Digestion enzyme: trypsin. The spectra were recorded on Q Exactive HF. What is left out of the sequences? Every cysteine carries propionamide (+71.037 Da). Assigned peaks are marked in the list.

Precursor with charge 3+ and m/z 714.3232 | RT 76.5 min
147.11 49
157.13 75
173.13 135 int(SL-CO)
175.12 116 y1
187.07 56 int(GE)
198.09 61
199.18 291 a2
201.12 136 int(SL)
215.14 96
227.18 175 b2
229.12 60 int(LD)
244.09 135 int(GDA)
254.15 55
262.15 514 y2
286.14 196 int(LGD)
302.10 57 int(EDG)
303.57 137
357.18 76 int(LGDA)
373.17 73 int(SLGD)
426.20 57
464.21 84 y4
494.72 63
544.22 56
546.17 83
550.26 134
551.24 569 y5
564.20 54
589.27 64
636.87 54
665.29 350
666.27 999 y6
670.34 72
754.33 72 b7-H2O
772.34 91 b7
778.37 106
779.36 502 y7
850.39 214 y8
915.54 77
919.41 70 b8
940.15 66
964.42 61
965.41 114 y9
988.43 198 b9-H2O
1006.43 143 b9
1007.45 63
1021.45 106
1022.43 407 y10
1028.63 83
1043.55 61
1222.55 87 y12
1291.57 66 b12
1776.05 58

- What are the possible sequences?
  1. LLEDGEDFSLGDALDSSN(+0.98)SR 0.99

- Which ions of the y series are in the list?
  y1, y2, y4, y5, y6, y7, y8, y9, y10 and y12.

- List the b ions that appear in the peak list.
  b2, b7, b8, b9 and b12.

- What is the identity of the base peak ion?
  m/z 666.27 is due to y6, that is, the last 6 residues (DSSNSR), charge 1+.

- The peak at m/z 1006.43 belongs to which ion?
  The ion at m/z 1006.43 is b9, corresponding to the first 9 residues (LLEDGEDFS), charge 1+.